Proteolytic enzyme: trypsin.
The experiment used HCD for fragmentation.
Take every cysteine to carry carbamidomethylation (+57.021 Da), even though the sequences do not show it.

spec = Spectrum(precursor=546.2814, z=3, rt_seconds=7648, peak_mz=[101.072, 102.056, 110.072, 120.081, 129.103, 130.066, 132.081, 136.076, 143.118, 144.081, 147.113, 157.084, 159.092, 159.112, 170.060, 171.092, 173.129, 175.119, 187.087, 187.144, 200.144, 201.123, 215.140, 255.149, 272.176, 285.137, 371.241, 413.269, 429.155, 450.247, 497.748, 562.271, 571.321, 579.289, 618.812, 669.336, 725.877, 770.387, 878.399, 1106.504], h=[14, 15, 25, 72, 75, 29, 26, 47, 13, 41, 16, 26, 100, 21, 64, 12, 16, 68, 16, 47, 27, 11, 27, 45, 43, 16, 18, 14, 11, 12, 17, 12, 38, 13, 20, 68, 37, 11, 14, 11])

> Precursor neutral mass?
Using (m/z − 1.00728) × 3, the mass is 1635.822 Da.

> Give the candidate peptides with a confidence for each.
WLTLEVCREFQR
Certainty: 0.99

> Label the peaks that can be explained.
159.09 imm(W), 120.08 imm(F), 669.34 y10++, 175.12 y1, 187.14 internal LT-CO, 272.18 a2, 725.88 y11++, 215.14 internal LT, 618.81 y9++, 497.75 y7++, 102.06 imm(E), 878.40 y6-NH3, 101.07 imm(Q), 579.29 y4, 450.25 y3, 562.27 y8++, 1106.50 y8-NH3

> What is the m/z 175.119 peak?
The signal at m/z 175.119 is annotated y1: the last residue (R), charge 1+.

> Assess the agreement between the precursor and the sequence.
The error is +2.0 ppm relative to the theoretical m/z of 546.2803.

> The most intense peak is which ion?
Peak at m/z 159.092, assigned imm(W): the immonium ion of tryptophan.

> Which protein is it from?
Muscleblind-like protein 1 (MBNL1, Q9NR56), residues 13 to 24; it is shared, with other genes numbering 1.